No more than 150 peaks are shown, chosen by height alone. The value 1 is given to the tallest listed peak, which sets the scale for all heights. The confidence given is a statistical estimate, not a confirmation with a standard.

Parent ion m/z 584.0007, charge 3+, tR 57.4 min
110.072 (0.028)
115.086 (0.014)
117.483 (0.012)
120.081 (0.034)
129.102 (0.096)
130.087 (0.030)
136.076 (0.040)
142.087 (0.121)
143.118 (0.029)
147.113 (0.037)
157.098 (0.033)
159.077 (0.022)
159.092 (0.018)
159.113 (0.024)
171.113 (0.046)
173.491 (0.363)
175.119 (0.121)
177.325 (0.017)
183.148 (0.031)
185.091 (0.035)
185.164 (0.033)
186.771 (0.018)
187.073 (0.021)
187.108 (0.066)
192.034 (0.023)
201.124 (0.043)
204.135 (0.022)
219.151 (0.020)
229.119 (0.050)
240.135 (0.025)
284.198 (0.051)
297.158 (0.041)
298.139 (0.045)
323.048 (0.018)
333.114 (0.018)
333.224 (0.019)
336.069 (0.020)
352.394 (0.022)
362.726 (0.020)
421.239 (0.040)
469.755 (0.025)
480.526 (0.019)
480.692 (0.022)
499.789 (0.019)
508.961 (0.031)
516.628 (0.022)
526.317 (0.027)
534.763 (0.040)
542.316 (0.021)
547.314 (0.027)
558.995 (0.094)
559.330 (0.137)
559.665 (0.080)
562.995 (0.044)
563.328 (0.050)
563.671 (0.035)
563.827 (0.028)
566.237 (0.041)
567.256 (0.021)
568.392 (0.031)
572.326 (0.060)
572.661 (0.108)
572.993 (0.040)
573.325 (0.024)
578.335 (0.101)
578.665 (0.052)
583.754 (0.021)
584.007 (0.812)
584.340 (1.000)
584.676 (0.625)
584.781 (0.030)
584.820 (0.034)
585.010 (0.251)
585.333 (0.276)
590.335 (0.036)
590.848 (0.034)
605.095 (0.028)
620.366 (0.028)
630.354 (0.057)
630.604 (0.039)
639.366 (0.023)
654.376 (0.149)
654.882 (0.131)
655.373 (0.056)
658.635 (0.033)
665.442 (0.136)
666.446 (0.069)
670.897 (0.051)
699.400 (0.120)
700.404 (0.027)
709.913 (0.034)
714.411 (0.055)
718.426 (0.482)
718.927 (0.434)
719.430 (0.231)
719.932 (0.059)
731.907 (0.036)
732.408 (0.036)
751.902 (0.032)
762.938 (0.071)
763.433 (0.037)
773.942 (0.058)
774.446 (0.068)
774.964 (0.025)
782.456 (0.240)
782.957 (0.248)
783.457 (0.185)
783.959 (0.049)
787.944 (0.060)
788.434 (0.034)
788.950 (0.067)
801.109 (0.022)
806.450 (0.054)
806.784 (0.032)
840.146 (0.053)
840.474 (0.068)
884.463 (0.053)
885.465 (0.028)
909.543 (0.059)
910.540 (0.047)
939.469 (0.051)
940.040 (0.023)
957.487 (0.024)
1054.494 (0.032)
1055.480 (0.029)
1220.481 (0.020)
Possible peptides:
1. K[+58.0055]QKQNRPIPQWIR - likely
Fragment ions:
159.092 → W immonium
159.113 → a1
175.119 → y1
297.158 → b2-H2O
298.139 → b2-NH3
421.239 → b6²⁺
526.317 → b8²⁺
578.335 → p-NH3³⁺
578.665 → p-NH3³⁺ isotope
584.007 → p³⁺
584.340 → y4-H2O
590.335 → y9²⁺
630.354 → b10-NH3²⁺
654.376 → y10²⁺
654.882 → y10²⁺ isotope
699.400 → y5
700.404 → y5 isotope
709.913 → y11-NH3²⁺
718.426 → y11²⁺
718.927 → y11²⁺ isotope
719.430 → y11²⁺ 2nd isotope
719.932 → y11²⁺ 3rd isotope
731.907 → b11²⁺
732.408 → b11²⁺ isotope
773.942 → y12-NH3²⁺
774.446 → y12-NH3²⁺ isotope
782.456 → y12²⁺
782.957 → y12²⁺ isotope
783.457 → y12²⁺ 2nd isotope
783.959 → y12²⁺ 3rd isotope
788.434 → b12²⁺
909.543 → y7
910.540 → y7 isotope

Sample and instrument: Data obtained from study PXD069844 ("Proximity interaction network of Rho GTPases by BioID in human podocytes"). The sample was obtained from Homo sapiens. The sample: material: immortalized podocytes, streptavidin pulldown; treatment: BioID bait Rac1; genotype: nucleotide-free mutant. The proteins were cleaved with trypsin. Instrument for these spectra: Orbitrap Fusion.